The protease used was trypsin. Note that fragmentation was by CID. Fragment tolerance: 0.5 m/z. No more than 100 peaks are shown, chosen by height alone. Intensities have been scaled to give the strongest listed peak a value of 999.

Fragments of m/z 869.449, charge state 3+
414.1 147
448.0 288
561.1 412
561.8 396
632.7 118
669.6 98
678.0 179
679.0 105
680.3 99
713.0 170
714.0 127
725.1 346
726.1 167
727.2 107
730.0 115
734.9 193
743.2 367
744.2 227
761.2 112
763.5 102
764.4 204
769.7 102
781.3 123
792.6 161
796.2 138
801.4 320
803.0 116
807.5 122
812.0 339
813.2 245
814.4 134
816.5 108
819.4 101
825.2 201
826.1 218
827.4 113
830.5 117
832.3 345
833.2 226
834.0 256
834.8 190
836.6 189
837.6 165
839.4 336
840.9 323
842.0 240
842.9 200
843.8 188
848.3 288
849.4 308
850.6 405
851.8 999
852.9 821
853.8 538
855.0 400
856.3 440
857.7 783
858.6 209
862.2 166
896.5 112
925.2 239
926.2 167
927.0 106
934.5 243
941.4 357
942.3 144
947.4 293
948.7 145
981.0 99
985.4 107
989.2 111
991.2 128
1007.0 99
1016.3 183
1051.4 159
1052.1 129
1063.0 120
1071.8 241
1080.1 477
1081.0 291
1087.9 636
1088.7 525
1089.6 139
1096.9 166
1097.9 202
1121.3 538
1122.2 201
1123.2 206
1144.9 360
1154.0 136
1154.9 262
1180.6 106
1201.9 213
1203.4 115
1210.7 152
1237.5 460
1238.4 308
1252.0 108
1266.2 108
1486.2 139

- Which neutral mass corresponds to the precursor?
  By the relation M = (m/z − 1.00728) × 3, M is 2605.325 Da.

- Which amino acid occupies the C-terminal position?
  N, that is, asparagine.

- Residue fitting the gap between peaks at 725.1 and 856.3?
  The gap is 131.2, which matches methionine (M), residue mass 131.0.

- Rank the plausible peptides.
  {"DAINPTLMQTLEGTPVLVHAGPFAN": 0.99}

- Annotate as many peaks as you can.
  - 414.1: b4
- 448.0: y4
- 561.1: y11^2+
- 713.0: y7
- 725.1: b7
- 726.1: b7 isotope
- 743.2: b14^2+
- 761.2: y15^2+
- 812.0: y8 or y16^2+
- 832.3: b16-H2O^2+
- 856.3: b8
- 925.2: y9
- 926.2: y9 isotope
- 941.4: y18^2+
- 947.4: b18^2+
- 1051.4: b20^2+
- 1080.1: b21^2+
- 1096.9: y21^2+
- 1121.3: y11
- 1122.2: y11 isotope
- 1154.0: y22^2+
- 1210.7: y23^2+
- 1237.5: b24^2+

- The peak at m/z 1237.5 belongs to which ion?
  m/z 1237.5 is labelled b24^2+, which refers to the first 24 residues (DAINPTLMQTLEGTPVLVHAGPFA), charge 2+.

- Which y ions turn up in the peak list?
  y4, y7, y9, y11, y15, y18, y21, y22 and y23.

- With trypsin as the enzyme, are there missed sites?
  None present.